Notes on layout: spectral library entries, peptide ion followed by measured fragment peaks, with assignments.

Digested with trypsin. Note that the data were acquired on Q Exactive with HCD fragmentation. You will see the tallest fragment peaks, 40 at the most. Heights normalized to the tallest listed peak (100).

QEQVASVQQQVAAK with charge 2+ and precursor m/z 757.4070
1256.706:15 y12
1190.601:12
1128.634:22 y11
1046.555:100
1045.552:60
1029.568:71 y10
958.531:55 y9
871.498:20 y8
772.431:31 y7
748.398:55 precursor-18^2
747.871:12
724.367:14 b7-18
714.368:12
693.813:22
680.384:40
644.378:13 y6
574.321:14
539.250:13 b5-17
468.211:34 b4-17
467.220:24 b4-18
440.213:18
386.166:28 b3
369.140:65 b3-17
368.157:14 b3-18
289.186:20 y3
286.140:12
258.108:23 b2
241.081:16 b2-17
240.100:17 b2-18
239.103:45
230.115:13 a2
229.118:37
226.118:12
218.149:15 y2
201.123:73 y2-17
187.144:12
182.081:12
175.119:21
147.113:17 y1
129.102:16 y1-18
Conf.: highly likely

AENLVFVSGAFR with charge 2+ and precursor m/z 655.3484
1109.607:10 y10
1017.519:9
981.551:34
882.482:92 y8
783.414:100 y7
702.377:9
674.351:5 b6
636.346:35 y6
603.309:4
562.325:7
547.266:6
546.302:17 y10-18^2
537.277:41 y5
527.284:8 b5
499.289:5 a5
477.160:5
450.246:15 y4
428.213:36 b4
400.219:11 a4
329.145:74
327.203:5 int NLV
265.119:8
258.108:8
246.155:6
228.134:13 int NL
201.087:32 b2
200.139:17 int NL-28
194.081:19
185.129:5
183.112:4
175.119:11 y1
173.092:18 a2
157.133:5
155.082:7
129.102:9
120.081:13 immonium F
102.055:6 immonium E
101.071:39
98.054:5
96.777:6
Conf.: almost certain

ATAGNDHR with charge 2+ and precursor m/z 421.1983
687.377:8
669.306:69 y6
626.325:16
598.268:48 y5
541.247:10 y4
463.226:7
427.203:7 y3
390.673:11
385.680:31 y7^2
359.171:14
335.156:59 y6^2
312.178:98 y2
299.638:30 y5^2
226.119:26 b3-18
215.139:10
187.144:61
175.119:59 y1
173.092:63 b2
168.077:21
155.081:80 b2-18
147.113:8
145.097:100 a2
143.118:8
130.086:15
129.102:19
127.087:28
124.087:8
112.087:9 immonium R-17
110.072:17 immonium H
110.060:11
102.055:7
101.071:12
100.076:42
86.097:30
84.081:18
84.045:9
83.061:13
74.061:27 immonium T
72.082:18
70.066:20
Conf.: almost certain